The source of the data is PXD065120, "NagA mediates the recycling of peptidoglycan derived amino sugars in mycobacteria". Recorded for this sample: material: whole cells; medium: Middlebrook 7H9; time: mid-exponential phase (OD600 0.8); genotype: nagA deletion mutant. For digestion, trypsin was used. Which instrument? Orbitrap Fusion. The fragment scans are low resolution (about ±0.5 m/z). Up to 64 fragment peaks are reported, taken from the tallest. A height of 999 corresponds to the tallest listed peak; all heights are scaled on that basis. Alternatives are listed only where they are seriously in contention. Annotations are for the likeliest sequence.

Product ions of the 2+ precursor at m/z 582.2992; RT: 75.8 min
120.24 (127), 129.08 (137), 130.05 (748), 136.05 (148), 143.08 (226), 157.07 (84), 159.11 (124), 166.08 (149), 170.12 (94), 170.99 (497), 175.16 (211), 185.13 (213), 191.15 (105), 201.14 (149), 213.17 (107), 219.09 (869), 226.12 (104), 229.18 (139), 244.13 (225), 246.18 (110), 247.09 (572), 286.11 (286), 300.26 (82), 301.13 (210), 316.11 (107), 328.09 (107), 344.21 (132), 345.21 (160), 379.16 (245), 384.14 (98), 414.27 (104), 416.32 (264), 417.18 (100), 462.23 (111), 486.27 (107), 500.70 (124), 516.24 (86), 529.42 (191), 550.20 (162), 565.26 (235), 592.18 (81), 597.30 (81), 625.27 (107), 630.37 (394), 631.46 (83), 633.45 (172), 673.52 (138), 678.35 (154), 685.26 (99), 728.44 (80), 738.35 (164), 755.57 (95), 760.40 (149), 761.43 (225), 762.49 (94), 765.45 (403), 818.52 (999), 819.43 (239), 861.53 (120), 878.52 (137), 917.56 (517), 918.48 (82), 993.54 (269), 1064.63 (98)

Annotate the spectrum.
y1+ +R 175.16; y2+ +A 246.18; y3+ +V 345.21; y4+ +A 416.32; y5+ +L 529.42; y6+ +T 630.37; y7+ +M 761.43; y8+ +G 818.52; y9+ +V 917.56; b2+ +DM 247.09; b3-H2O+ 328.09; b5-H2O+ 516.24; a2+ 219.09; y2-NH3+ or b2-H2O+ 229.18; y4+ iso1 417.18; y6+ iso1 631.46; y7+ iso1 762.49

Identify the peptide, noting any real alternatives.
DMVGMTLAVAR (confidence 99%)

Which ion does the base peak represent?
The m/z 818.52 peak is y8+, meaning the last 8 residues (GMTLAVAR), charge 1+.